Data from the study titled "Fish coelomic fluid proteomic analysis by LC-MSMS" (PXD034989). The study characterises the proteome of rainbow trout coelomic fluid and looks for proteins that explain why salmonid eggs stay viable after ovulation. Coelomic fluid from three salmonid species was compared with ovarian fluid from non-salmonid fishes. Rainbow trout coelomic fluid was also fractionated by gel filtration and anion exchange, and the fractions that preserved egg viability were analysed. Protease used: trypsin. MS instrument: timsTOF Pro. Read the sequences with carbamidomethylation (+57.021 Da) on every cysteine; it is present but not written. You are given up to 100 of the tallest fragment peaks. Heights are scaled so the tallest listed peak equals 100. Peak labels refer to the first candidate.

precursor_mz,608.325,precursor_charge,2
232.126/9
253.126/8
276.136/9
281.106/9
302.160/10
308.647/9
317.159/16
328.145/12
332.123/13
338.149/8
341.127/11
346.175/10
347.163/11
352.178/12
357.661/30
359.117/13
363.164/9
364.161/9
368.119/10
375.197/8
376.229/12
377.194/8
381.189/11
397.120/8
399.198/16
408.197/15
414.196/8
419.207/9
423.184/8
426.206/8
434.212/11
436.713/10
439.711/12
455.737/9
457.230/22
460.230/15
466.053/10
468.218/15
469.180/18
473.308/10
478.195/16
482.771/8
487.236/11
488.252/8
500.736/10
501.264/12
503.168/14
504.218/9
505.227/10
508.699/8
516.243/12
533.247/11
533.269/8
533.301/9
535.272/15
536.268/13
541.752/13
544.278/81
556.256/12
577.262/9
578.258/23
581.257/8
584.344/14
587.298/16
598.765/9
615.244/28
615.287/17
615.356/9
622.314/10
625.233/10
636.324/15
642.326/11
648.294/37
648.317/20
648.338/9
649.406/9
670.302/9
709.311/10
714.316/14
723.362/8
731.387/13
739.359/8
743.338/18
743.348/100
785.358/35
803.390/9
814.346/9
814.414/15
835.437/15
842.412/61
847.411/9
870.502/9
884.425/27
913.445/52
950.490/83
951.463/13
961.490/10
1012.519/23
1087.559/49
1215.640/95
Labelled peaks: 363.16: int SFQ, 364.16: b3-17, 381.19: b3, 457.23: b8^2, 468.22: b4, 473.31: y5, 478.20: int DSFQ, 535.27: b10^2, 544.28: y10^2, 584.34: y6-17, 615.29: b5, 743.35: b6, 814.41: a7, 842.41: b7, 913.45: b8, 950.49: y9, 1012.52: b9, 1087.56: y10, 1215.64: parent
Top candidate: KHDSFQVAVGK
Reliability: 0.99
Elemental formula: C54H86N16O16; Monoisotopic mass: 1214.6408 Da; Explained intensity: 41%; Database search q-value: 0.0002; From protein: Venom prothrombin activator porpharin-D-like (LOC113046773, A0A6P6JV63); Measured neutral mass: 1214.635 Da